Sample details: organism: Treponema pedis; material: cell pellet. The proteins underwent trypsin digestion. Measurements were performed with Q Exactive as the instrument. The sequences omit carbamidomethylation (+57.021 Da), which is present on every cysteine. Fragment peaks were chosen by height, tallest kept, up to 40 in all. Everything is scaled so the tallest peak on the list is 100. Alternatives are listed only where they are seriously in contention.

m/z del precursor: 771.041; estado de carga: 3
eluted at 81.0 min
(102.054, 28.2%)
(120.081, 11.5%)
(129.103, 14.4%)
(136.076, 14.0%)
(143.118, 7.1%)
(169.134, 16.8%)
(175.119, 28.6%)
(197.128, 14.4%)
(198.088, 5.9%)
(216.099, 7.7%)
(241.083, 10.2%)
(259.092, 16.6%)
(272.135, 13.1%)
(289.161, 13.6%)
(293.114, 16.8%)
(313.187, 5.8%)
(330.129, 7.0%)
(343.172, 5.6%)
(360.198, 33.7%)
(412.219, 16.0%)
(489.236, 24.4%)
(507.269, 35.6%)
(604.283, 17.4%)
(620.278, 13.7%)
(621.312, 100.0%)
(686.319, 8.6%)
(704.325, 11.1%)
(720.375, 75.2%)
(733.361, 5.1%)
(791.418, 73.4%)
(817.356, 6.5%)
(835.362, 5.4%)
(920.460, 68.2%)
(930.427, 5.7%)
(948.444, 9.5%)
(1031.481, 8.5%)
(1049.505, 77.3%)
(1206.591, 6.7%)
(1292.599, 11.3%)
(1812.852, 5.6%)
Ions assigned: 175.119 y1, 289.161 y2, 360.198 y3, 507.269 y4, 621.312 y5, 720.375 y6, 791.418 y7, 920.460 y8, 1049.505 y9, 1292.599 y12, 216.099 b3, 412.219 b5, 704.325 b7, 835.362 b8, 948.444 b9, 272.135 y2-NH3, 343.172 y3-NH3, 604.283 y5-NH3, 1031.481 y9-H2O, 198.088 b3-H2O, 686.319 b7-H2O, 817.356 b8-H2O, 930.427 b9-H2O, 169.134 int(PV-CO), 197.128 int(PV), 241.083 int(EE-H2O), 259.092 int(EE), 293.114 int(YE), 330.129 int(EEA), 489.236 int(PVYE), 620.278 int(PVYEM), 733.361 int(PVYEML), 102.054 imm(E), 120.081 imm(F), 136.076 imm(Y)
Best candidate: AGSPVYEMLASGVEEAVNFANR [confident, 99%]
PTMs: none
Elemental formula: C100H155N27O34S
Matched intensity: 95%
Protein: Lipoprotein (TPE_1058, S6A8B8)
Precursor neutral mass: 2310.101 Da
Residues the ladder does not order: A1-S3, P4-V5, Y6-E7, S11-V13